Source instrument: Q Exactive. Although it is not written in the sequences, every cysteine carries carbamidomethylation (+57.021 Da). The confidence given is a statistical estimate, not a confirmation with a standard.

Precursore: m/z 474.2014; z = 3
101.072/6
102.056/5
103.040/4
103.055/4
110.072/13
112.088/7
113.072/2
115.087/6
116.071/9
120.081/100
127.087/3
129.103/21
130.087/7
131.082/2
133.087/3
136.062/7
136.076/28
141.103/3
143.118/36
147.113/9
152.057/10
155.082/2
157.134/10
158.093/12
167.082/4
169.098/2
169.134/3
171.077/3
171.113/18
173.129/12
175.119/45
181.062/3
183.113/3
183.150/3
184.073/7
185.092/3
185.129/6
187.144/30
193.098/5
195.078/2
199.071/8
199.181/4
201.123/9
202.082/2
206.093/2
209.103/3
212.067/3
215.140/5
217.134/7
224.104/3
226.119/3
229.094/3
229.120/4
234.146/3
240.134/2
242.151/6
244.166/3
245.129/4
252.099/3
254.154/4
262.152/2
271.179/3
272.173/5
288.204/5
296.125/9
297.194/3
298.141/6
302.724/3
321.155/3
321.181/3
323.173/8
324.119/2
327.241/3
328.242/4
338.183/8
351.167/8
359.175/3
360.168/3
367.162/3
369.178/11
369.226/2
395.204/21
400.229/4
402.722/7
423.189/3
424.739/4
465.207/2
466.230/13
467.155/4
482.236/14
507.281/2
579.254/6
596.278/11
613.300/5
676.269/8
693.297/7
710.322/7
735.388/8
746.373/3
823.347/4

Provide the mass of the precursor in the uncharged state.
1419.582 Da, the result of (m/z minus 1.00728) times 3.

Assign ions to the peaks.
175.119 y1, 338.183 y2, 395.204 y3, 482.236 y4, 596.278 y5, 710.322 y6, 171.113 b2, 467.155 b4, 158.093 y1-NH3, 321.155 y2-NH3, 465.207 y4-NH3, 579.254 y5-NH3, 693.297 y6-NH3, 254.154 b3-H3PO4, 369.178 b4-H3PO4, 466.230 b5-H3PO4, 613.300 b6-H3PO4, 143.118 a2, 184.073 int NS-H2O, 202.082 int NS, 217.134 int PF-CO, 229.094 int NN, 245.129 int PF, 359.175 int PFN, 112.088 Imm-R-NH3, 120.081 Imm-F, 136.076 Imm-Y

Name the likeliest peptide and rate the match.
AVT[+79.9663]DPFNNSGYR
Estimated probability: 99%

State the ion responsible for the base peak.
Assignment for m/z 120.081: Imm-F, i.e. the immonium ion of phenylalanine.